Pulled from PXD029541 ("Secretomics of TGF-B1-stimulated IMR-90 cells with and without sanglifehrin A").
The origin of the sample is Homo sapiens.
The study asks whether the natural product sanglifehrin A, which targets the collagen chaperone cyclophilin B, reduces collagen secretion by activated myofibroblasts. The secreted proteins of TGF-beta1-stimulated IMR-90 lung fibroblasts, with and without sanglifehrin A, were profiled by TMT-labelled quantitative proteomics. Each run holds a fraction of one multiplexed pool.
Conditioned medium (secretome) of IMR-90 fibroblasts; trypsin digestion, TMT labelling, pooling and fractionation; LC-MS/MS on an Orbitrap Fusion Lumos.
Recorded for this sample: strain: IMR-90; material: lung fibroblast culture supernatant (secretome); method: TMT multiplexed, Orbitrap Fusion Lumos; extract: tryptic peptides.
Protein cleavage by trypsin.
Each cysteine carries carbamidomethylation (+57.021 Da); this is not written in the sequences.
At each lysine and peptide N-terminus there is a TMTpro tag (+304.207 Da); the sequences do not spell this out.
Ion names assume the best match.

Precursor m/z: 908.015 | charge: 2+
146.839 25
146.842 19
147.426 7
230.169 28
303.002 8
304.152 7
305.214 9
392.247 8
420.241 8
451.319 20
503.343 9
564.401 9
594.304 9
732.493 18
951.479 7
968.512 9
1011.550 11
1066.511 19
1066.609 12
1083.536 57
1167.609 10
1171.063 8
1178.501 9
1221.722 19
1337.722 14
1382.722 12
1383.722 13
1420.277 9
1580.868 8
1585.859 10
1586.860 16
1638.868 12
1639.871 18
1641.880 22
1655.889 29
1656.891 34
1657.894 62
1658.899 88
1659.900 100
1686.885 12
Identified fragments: 451.319 y1 +K; 564.401 y2 +I; 732.493 y4 +PA; 1221.722 y8; 392.247 b1 +S; 594.304 b3 +SD; 968.512 b6 +AFR; 1083.536 b7 +D; 951.479 b6-NH3; 1066.511 b7-NH3; 305.214 tag ion
First choice: SSDAFRDPAIK 99%
PTMs: only the fixed ones; Formula: C68[13C]14H133N17[15N]4O24; Calculated monoisotopic mass: 1814.0183 Da; Backbone bonds with an ion: 6 of 10; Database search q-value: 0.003; Protein's organism: Homo sapiens; Precursor neutral mass: 1814.015 Da; Order taken from the database: S2-D3, A4-R6, P8-A9